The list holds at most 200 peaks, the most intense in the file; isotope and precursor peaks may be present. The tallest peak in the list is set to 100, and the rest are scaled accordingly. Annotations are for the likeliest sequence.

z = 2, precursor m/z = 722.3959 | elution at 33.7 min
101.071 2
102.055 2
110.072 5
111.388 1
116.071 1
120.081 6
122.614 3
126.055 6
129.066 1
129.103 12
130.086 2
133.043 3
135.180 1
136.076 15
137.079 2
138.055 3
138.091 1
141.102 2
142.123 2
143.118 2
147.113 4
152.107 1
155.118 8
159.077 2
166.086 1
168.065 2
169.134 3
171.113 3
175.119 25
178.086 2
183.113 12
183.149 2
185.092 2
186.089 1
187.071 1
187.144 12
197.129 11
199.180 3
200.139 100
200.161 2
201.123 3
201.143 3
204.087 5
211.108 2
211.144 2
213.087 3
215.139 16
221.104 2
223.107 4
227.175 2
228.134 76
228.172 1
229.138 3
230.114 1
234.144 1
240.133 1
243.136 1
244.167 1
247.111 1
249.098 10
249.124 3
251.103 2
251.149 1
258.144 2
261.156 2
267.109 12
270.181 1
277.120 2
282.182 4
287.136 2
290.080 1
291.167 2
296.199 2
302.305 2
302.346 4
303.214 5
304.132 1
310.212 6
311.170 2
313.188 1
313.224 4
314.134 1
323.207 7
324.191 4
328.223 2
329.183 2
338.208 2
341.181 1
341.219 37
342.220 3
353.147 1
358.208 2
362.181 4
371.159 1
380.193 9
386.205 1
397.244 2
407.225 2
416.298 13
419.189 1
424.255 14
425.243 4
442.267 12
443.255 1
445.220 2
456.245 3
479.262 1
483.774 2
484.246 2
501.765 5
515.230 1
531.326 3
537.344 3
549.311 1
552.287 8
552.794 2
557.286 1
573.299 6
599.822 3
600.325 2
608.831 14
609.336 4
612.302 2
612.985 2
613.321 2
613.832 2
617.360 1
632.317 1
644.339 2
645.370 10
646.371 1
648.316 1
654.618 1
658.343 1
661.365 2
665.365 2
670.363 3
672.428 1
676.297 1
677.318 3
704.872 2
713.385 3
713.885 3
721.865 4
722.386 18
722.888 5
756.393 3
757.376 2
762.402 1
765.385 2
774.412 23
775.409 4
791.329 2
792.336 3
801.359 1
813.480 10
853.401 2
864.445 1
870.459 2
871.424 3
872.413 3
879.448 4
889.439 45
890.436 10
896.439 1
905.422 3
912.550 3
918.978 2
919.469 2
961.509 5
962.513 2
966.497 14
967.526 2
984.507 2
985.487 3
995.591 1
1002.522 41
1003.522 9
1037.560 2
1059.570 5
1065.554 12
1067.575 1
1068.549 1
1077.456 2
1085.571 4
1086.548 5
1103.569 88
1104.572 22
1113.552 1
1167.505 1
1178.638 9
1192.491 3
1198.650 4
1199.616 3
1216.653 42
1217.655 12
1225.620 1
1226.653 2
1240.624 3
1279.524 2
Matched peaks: 200.139 -> a2 | 1103.569 -> y9 | 228.134 -> b2 | 889.439 -> y7 | 1216.653 -> y10 | 1002.522 -> y8 | 341.219 -> b3 | 175.119 -> y1 | 774.412 -> y6 | 1104.572 -> y9+i | 215.139 -> internal LT | 608.831 -> y10^2 | 424.255 -> b4-H2O | 416.298 -> y3 | 1217.655 -> y10+i | 442.267 -> b4 | 187.144 -> internal LT-CO | 197.129 -> internal LT-H2O | 890.436 -> y7+i | 645.370 -> y5 | 1003.522 -> y8+i | 552.287 -> y9^2 | 323.207 -> b3-H2O | 310.212 -> internal LLT-H2O | 303.214 -> y2 | 501.765 -> y8^2 | 1086.548 -> y9-NH3 | 324.191 -> b3-NH3 | 609.336 -> y10^2+i | 1198.650 -> y10-H2O | 425.243 -> b4-NH3 | 775.409 -> y6+i | 313.224 -> a3 | 229.138 -> b2+i | 872.413 -> y7-NH3 | 342.220 -> b3+i | 985.487 -> y8-NH3 | 537.344 -> b5-H2O | 713.385 -> precursor-H2O^2 | 713.885 -> precursor-H2O^2+i | 871.424 -> y7-H2O | 199.180 -> internal LL-CO | 201.143 -> a2+i | 599.822 -> y10-H2O^2 | 531.326 -> y4 | 984.507 -> y8-H2O | 552.794 -> y9^2+i | 102.055 -> Imm-E | 211.108 -> b2-NH3 | 328.223 -> internal LLT | 227.175 -> internal LL | 600.325 -> y10-H2O^2+i | 445.220 -> y7^2 | 646.371 -> y5+i | 896.439 -> b8-NH3
Interpretation: NLLTLDENDIKR
Assignment confidence: near certain, 99%
Modifications: none; Molecular formula: C61H106N18O22; Monoisotopic mass: 1442.7729 Da; Bonds covered: 10 of 11; Neutral mass: 1442.777 Da
Further peaks fit a co-eluting peptide: EHIVSGFQIVC[Carbamidomethyl]R [z=2] - 267.109 -> b2 | 380.193 -> b3 | 479.262 -> b4 | 879.448 -> y7 | 1065.554 -> y9 | 1178.638 -> y10

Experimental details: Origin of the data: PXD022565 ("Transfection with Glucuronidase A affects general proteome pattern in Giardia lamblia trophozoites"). The material is from Giardia duodenalis assemblage B. Sample conditions: strain: WBC6; material: trophozoites; genotype: wild type (untransfected); medium: modified TYI-S-33. Digestion enzyme: trypsin. The spectra come from Q Exactive HF, and fragmentation was by HCD.